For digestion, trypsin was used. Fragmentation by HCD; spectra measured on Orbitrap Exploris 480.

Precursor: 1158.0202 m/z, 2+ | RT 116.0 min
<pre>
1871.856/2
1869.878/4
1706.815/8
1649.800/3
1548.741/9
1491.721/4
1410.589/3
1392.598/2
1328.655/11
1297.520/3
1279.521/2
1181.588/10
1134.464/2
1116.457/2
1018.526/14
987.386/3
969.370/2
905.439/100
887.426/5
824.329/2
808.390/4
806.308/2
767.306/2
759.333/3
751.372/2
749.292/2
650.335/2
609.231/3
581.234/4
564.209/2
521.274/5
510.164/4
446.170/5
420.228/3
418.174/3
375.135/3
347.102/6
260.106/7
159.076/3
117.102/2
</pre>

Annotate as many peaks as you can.
420.228 = y3 +C(cam)LK | 521.274 = y4 +T | 751.372 = y6 +TE | 808.390 = y7 +G | 905.439 = y8 +P | 1018.526 = y9 +I | 1181.588 = y10 +Y | 1328.655 = y11 +F | 1491.721 = y12 +Y | 1548.741 = y13 +G | 1649.800 = y14 +T | 1706.815 = y15 +G | 1869.878 = y16 +Y | 260.106 = b2 +VC(cam) | 375.135 = b3 +D | 446.170 = b4 +A | 609.231 = b5 +Y | 767.306 = b7 +GT | 824.329 = b8 +G | 987.386 = b9 +Y | 1134.464 = b10 +F | 1297.520 = b11 +Y | 1410.589 = b12 +I | 887.426 = y8-H2O | 749.292 = b7-H2O | 806.308 = b8-H2O | 969.370 = b9-H2O | 1116.457 = b10-H2O | 1279.521 = b11-H2O | 1392.598 = b12-H2O | 418.174 = a4 | 159.076 = internal GT | 347.102 = internal C(cam)DA | 510.164 = internal C(cam)DAY

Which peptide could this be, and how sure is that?
1. VC(cam)DAYGTGYFYIPGTETC(cam)LK: confident, 99%

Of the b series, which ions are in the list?
b2, b3, b4, b5, b7, b8, b9, b10, b11 and b12.